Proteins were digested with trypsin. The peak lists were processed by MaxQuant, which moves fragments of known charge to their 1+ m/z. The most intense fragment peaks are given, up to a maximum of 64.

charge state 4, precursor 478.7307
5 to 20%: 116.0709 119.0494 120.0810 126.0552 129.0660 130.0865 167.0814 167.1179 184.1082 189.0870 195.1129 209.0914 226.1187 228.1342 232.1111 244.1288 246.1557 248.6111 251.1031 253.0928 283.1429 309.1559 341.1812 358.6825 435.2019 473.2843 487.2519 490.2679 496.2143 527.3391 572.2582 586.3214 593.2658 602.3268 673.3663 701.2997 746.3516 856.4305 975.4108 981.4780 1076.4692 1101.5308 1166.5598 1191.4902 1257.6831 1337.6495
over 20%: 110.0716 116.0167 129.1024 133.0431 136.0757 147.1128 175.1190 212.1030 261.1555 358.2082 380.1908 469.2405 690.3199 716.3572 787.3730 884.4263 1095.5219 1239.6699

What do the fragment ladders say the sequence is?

Given a precursor m/z of 478.7307 and a charge of 4+, the neutral mass equals 1910.894 Da.

We read the y series from the C-terminus, starting from water plus a proton (19.018):
y1 147.1128: +128.0950 = K
y2 261.1555: +114.0427 = N
y3 358.2082: +97.0527 = P
y4 487.2519: +129.0437 = E
y5 586.3214: +99.0695 = V
y6 746.3516: +160.0302 = C(+57.02)
Remainder from the last y ion to MH+: 1165.55 = a gap, not read here

b ladder as read from the N-terminus, with a proton (1.007) as the base:
b2 244.1288: +243.1215 = a gap (could be D + K, or R + S, in either order)
b4 496.2143: +252.0855 = a gap (could be D + H, in either order)
b5 593.2658: +97.0515 = P
b6 690.3199: +97.0541 = P
b7 787.3730: +97.0531 = P
b8 884.4263: +97.0533 = P
b9 981.4780: +97.0517 = P
b10 1095.5219: +114.0439 = N
b11 1166.5598: +71.0379 = A

From these steps alone: (243.1215 Da)(252.0855 Da)PPPPPNAC[Carbamidomethyl]VEPNK.

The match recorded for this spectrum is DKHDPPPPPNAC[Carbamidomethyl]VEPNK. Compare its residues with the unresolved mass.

DK accounts for the 243.1215 gap (calc. 243.122).
HD accounts for the 252.0855 gap (calc. 252.086).
Calculated mass 1910.894 Da; observed 1910.894 Da.

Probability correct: 99%
Annotated peaks:
787.37: b_7
129.10: y_1-H2O
358.21: y_3
884.43: b_8
690.32: b_6
133.04: immonium C(cam)
469.24: y_4-H2O
212.10: internal-PN
110.07: immonium H
1095.52: b_10
147.11: y_1
261.16: y_2
380.19: internal-PPNA
1166.56: b_11
496.21: b_4
130.09: y_1-NH3
593.27: b_5
981.48: b_9
586.32: y_5
226.12: b_2-H2O
253.09: internal-HD
341.18: y_3-NH3
309.16: internal-PPN
244.13: b_2
248.61: b_4 2+
746.35: y_6
487.25: y_4
195.11: internal-PP
856.43: a_8
167.12: internal-PP-CO
184.11: internal-PN-CO